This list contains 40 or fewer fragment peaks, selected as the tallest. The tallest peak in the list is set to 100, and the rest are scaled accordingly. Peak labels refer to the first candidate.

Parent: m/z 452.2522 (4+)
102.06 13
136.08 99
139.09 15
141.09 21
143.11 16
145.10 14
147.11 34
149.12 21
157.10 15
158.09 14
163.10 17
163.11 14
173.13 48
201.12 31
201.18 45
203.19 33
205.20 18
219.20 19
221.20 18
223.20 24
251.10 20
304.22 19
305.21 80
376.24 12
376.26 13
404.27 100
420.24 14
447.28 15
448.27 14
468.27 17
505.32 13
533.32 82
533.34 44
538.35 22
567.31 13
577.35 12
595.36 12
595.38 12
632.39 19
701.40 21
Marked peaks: 538.35 -> y2 +SK[iTRAQ8plex], 404.27 -> b1 +[iTRAQ8plex]-V, 533.32 -> b2 +E, 632.39 -> b3 +V, 577.35 -> y3-H2O, 701.40 -> b4-H2O, 505.32 -> a2, 102.06 -> immonium E, 136.08 -> immonium Y
ID: [iTRAQ8plex]-VEVSLTDYGSK[iTRAQ8plex] (good, 90%)
Molecular formula: C66[13C]14H132N18[15N]2O26; Bond coverage: 4 of 10; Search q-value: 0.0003; Observed mass: 1804.980 Da; Residues whose order the peaks leave open: S4-G9, S10-K11

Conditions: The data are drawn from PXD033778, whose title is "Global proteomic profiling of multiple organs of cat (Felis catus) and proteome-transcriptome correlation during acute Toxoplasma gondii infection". Organism: Felis catus. Experimental condition: time: 7 days post-infection. Protein digestion was performed with trypsin. Note that the instrument was TripleTOF 5600.